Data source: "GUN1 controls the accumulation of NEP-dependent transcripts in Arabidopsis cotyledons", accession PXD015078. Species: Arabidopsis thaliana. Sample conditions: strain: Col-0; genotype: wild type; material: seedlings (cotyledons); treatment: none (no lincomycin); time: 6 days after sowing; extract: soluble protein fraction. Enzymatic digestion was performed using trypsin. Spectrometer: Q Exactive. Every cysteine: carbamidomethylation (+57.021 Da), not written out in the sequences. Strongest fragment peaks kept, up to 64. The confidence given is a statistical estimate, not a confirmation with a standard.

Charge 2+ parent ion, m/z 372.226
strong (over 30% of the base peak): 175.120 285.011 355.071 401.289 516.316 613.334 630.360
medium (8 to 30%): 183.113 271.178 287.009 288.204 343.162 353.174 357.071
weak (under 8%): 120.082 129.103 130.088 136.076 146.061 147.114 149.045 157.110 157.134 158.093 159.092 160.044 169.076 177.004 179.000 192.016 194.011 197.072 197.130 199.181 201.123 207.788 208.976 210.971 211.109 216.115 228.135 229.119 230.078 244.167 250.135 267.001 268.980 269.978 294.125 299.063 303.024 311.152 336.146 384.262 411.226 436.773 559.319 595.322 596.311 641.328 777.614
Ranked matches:
#1 LDGGIIR (confidence 0.85)
#2 LDGGLLR (confidence 0.10)
These differ only by I and L, which have the same mass.
Modifications: none
Intensity explained: 39%
Order taken from the database: none
Interpreted peaks under the best match: 157.110 [y1-H2O], 158.093 [y1-NH3], 175.120 [y1], 201.123 [a2], 211.109 [b2-H2O], 228.135 [internal GGI], 229.119 [b2], 230.078 [internal DGG], 271.178 [y2-NH3], 288.204 [y2], 343.162 [b4], 384.262 [y3-NH3], 401.289 [y3], 613.334 [y6-NH3], 630.360 [y6]